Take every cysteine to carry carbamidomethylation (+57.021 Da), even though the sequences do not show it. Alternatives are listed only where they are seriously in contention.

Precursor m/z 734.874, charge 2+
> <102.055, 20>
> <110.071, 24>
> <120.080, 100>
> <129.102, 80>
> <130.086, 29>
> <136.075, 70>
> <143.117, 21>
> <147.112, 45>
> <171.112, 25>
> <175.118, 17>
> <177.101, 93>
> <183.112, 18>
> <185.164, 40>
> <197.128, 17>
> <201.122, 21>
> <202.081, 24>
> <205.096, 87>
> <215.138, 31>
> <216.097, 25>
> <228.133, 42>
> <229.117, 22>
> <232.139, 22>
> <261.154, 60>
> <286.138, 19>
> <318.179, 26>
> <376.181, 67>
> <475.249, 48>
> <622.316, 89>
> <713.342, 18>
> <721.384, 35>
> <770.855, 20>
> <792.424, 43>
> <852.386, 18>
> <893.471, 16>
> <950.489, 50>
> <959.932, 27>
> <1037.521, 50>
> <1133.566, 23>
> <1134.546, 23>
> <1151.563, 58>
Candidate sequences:
1. GFINSGTAVFVDNK [confident, 99%]
Modifications: none
Chemical formula: C66H101N17O21
Share of listed intensity explained: 71%
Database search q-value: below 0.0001
Protein match: Thyroxine-binding globulin (LOC115581111, A0A671VZP5)
Location: 130-143
Protein's organism: Sparus aurata
Order not shown by the fragments: G1-F2
Peaks accounted for: 120.080: imm F, 129.102: y1-18, 130.086: y1-17, 143.117: internal AV-28, 147.112: y1, 171.112: internal AV, 177.101: a2, 202.081: internal NS, 205.096: b2, 228.133: internal IN, 261.154: y2, 318.179: b3, 376.181: y3, 475.249: y4, 622.316: y5, 721.384: y6, 792.424: y7, 893.471: y8, 950.489: y9, 1037.521: y10, 1134.546: y11-17, 1151.563: y11

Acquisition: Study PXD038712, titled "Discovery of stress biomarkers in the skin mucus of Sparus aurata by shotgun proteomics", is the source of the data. Sample organism: Sparus aurata. Conditions of this sample: material: skin mucus; treatment: hypoxia. Proteins were cut into peptides with trypsin. Measurements were performed with Q Exactive as the instrument.